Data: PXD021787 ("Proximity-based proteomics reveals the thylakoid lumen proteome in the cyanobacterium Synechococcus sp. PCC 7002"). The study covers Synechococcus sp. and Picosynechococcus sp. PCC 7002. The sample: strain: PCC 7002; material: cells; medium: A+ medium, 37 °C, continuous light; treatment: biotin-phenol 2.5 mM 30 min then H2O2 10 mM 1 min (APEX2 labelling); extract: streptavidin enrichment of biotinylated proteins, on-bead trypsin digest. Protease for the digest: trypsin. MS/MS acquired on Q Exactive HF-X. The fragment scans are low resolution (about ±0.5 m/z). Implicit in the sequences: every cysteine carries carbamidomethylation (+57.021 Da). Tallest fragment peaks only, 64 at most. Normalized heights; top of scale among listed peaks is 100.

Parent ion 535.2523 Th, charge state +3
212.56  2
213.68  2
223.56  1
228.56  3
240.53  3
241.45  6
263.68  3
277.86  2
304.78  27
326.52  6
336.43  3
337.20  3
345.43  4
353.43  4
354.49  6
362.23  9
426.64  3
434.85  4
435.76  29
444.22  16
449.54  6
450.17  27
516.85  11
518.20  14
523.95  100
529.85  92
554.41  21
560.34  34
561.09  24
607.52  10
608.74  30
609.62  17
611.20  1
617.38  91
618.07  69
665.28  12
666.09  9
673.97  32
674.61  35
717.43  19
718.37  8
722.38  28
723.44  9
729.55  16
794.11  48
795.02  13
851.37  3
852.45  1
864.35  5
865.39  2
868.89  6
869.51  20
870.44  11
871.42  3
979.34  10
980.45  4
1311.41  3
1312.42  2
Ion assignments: y5 = 607.52 | y6 = 722.38 | y7 = 869.51 | y8 2+ = 516.85 | y9 2+ = 560.34 | y10 2+ = 617.38 | y11 2+ = 673.97 | y7-H2O = 851.37 | b5-H2O = 554.41 | b7-H2O = 864.35 | b8-H2O = 979.34 | y10-NH3 2+ or y10-H2O 2+ = 608.74 | b12 2+ or y12-H2O 2+ = 729.55 | y6 isotope = 723.44 | y7-H2O isotope = 852.45 | y7 isotope = 870.44
Best match: QEINSYFDTCAKK, very high, 99%
Bond coverage: 7 of 12 | Protein: Phycobiliprotein ApcE (apcE, O68973) | Measured neutral mass: 1602.735 Da